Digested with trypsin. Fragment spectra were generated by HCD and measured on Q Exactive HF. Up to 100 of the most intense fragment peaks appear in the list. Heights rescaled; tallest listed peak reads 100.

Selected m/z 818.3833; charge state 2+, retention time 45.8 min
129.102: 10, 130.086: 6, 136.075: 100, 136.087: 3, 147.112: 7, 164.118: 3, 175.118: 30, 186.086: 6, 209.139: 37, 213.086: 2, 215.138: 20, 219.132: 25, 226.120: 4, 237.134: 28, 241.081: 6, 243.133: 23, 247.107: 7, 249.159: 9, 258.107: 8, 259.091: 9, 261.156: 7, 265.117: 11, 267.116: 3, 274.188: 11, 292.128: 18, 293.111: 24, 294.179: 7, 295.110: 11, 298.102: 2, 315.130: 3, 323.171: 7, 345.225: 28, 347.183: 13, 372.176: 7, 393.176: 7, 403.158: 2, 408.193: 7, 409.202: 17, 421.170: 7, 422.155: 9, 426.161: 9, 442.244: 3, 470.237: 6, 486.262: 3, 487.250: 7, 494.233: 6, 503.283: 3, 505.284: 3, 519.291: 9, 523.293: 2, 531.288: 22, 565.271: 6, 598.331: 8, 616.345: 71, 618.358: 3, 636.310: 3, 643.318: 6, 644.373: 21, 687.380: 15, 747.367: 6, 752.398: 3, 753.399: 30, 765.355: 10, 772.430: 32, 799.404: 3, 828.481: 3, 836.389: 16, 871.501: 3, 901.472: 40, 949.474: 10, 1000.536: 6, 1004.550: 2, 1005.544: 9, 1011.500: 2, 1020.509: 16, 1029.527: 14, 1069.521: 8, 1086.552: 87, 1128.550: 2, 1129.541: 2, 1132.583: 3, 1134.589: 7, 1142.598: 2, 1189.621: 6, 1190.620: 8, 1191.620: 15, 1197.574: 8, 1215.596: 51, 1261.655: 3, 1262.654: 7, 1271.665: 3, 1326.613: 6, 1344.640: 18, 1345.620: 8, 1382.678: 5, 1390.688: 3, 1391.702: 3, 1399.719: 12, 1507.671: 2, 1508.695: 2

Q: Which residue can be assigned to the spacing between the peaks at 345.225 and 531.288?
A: Taking the difference yields 186.063, in agreement with glutamate (E) with carbamidomethylation, residue mass 186.064.

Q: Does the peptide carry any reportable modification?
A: Yes, as follows: carbamidomethylation on E11.

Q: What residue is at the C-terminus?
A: Arginine, R.

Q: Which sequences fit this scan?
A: GAYEEGQEQLE[+57.0215]AVR (prob. 90%)

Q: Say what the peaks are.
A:
136.075 → immonium Y
1086.552 → y(9)
1215.596 → y(10)
901.472 → y(7)
772.430 → y(6)
175.118 → y(1)
345.225 → y(3)
293.111 → YE internal
531.288 → y(4)
644.373 → y(5)
1344.640 → y(11)
292.128 → b(3)
1029.527 → y(8)
274.188 → y(2)
265.117 → YE-CO internal
422.155 → YEE internal
259.091 → EE internal
258.107 → QE internal
1197.574 → y(10)-H2O
1069.521 → y(9)-NH3
393.176 → a(4)
421.170 → b(4)
241.081 → EE-H2O internal
1326.613 → y(11)-H2O
186.086 → GQ internal
315.130 → EGQ internal
403.158 → b(4)-H2O

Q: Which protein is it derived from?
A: Myosin heavy chain, muscle (Mhc, P05661), residues 1485 to 1498 (shared; other genes: 1).